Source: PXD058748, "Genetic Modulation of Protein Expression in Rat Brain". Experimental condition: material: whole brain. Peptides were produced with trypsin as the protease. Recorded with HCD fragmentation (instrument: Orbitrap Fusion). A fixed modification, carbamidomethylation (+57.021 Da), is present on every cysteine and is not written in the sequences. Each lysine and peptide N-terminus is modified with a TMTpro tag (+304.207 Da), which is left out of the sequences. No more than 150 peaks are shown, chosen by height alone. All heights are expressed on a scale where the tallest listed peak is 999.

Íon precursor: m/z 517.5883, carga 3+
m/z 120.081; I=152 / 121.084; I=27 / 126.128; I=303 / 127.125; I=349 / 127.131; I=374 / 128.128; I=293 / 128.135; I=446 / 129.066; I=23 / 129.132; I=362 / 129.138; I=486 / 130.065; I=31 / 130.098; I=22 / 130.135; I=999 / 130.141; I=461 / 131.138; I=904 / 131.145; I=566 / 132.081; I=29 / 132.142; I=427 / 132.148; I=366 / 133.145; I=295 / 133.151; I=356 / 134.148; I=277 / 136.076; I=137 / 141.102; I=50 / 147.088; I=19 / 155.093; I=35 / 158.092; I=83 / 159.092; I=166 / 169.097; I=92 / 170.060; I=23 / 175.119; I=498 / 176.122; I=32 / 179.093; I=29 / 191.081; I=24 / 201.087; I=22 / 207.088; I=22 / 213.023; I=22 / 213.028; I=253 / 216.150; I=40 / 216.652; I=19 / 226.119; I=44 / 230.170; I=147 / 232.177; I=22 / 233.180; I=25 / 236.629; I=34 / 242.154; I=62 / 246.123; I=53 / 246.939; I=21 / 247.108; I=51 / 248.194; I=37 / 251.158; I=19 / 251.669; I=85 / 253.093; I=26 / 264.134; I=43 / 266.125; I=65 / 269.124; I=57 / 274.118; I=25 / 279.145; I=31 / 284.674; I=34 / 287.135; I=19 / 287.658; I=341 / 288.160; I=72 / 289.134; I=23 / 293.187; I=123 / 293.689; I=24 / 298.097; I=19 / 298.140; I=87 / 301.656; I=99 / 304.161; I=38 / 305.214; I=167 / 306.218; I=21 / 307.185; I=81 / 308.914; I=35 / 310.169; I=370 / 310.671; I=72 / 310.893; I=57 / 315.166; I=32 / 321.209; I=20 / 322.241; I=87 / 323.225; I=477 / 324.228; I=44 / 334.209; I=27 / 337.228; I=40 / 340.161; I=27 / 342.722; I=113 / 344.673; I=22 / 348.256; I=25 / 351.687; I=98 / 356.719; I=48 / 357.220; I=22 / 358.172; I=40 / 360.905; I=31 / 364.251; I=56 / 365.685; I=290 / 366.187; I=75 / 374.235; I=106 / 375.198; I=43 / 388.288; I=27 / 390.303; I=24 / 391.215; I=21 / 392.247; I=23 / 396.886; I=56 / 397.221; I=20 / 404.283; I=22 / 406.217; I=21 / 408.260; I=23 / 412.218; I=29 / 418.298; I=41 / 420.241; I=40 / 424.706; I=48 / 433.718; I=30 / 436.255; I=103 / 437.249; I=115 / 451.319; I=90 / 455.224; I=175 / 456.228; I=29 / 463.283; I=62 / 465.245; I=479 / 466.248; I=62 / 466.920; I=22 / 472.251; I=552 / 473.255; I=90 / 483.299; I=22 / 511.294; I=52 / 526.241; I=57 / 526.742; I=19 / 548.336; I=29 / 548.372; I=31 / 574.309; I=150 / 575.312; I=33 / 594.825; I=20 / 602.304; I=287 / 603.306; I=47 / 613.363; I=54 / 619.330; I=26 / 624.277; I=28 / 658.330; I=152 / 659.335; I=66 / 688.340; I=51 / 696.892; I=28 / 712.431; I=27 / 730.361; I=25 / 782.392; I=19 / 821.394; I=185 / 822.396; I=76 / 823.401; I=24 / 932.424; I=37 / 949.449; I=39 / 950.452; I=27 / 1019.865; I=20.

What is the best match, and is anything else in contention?
CHQYWPAER
Conf.: confident

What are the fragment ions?
126.128 → reporter
127.125 → reporter
127.131 → reporter
128.128 → reporter
128.135 → reporter
129.132 → reporter
129.138 → reporter
130.135 → reporter
130.141 → reporter
131.138 → reporter
131.145 → reporter
132.142 → reporter
132.148 → reporter
133.145 → reporter
133.151 → reporter
134.148 → reporter
136.076 → imm. Y
141.102 → PA-CO internal
158.092 → y1-NH3
159.092 → imm. W
169.097 → PA internal
175.119 → y1
176.122 → y1 M+1
201.087 → AE internal
236.629 → y4(2+)
266.125 → HQ internal
287.135 → y2-NH3
298.140 → PAE internal
301.656 → b2(2+)
304.161 → y2
305.214 → cleaved tag
306.218 → cleaved tag M+1
358.172 → y3-NH3
365.685 → b3(2+)
366.187 → b3(2+) M+1
375.198 → y3
437.249 → a1
455.224 → y4-NH3
456.228 → y4-NH3 M+1
465.245 → b1
466.248 → b1 M+1
472.251 → y4
473.255 → y4 M+1
574.309 → a2
575.312 → a2 M+1
602.304 → b2
603.306 → b2 M+1
658.330 → y5
659.335 → y5 M+1
730.361 → b3
821.394 → y6
822.396 → y6 M+1
823.401 → y6 M+2
932.424 → y7-NH3
949.449 → y7
950.452 → y7 M+1

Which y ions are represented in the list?
y1, y2, y3, y4, y5, y6 and y7.

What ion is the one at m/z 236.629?
You are looking at y4(2+) at m/z 236.629, which corresponds to the last 4 residues (PAER), charge 2+.

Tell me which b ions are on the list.
b1, b2 and b3.

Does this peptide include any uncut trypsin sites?
There are none.